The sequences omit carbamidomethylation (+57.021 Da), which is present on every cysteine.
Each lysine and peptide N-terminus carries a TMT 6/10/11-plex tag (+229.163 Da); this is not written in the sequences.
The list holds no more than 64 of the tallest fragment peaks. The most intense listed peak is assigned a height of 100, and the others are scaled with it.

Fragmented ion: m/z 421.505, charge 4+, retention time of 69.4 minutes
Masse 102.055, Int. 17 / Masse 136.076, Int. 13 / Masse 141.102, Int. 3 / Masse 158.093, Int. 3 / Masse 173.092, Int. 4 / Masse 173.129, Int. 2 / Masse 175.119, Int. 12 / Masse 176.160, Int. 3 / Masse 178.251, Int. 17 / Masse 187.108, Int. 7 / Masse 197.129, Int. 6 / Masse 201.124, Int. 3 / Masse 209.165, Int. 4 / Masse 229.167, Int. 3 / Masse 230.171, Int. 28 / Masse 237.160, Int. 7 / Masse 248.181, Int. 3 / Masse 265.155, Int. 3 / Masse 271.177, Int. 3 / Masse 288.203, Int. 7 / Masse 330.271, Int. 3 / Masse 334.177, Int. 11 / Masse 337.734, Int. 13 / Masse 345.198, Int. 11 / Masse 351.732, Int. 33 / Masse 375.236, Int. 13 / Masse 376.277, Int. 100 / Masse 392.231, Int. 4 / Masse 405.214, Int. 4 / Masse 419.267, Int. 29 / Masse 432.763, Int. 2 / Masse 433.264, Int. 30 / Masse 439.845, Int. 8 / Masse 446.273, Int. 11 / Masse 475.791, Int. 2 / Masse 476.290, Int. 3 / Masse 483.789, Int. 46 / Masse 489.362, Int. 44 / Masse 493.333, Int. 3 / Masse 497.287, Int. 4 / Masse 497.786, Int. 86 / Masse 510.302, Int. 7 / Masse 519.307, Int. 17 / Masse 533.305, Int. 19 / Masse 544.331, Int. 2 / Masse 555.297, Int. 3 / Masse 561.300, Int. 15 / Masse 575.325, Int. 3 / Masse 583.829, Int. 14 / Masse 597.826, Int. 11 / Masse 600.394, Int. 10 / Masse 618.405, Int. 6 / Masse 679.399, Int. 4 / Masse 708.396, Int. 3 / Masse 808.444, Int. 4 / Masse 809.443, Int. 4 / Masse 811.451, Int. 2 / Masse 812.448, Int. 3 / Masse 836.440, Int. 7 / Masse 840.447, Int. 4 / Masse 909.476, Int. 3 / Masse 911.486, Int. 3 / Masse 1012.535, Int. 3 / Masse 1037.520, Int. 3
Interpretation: DKYEAELK
Confidence: confident, 99%
Close rivals: none found
Modifications: only the fixed ones
Formula: C68[13C]12H130N13[15N]3O22
Monoisotopic mass: 1681.9859 Da
Share of listed intensity explained: 54%
Source protein: Uncharacterized protein (Dhaf_3280, B8G2E8)
Location: 140-147
Precursor neutral mass: 1681.991 Da
Fragment matches:
* 376.277 = y1
* 489.362 = y2
* 618.405 = y3
* 345.198 = b1
* 351.732 = b2 2+
* 433.264 = b3 2+
* 497.786 = b4 2+
* 533.305 = b5 2+
* 597.826 = b6 2+
* 600.394 = y3-H2O
* 102.055 = Imm-E
* 136.076 = Imm-Y
* 230.171 = cleaved tag

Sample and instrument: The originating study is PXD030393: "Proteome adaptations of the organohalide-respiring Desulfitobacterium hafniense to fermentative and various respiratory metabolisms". The sample was taken from Desulfitobacterium hafniense DCB-2. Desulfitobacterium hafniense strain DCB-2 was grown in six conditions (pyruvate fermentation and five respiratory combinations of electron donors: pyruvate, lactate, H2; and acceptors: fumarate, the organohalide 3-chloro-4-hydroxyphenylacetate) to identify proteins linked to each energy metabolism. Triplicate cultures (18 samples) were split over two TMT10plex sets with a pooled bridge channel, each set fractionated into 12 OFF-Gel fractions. The peptides result from digestion with trypsin. Mass spectrometer: Orbitrap Fusion Lumos. Fragmentation method: HCD.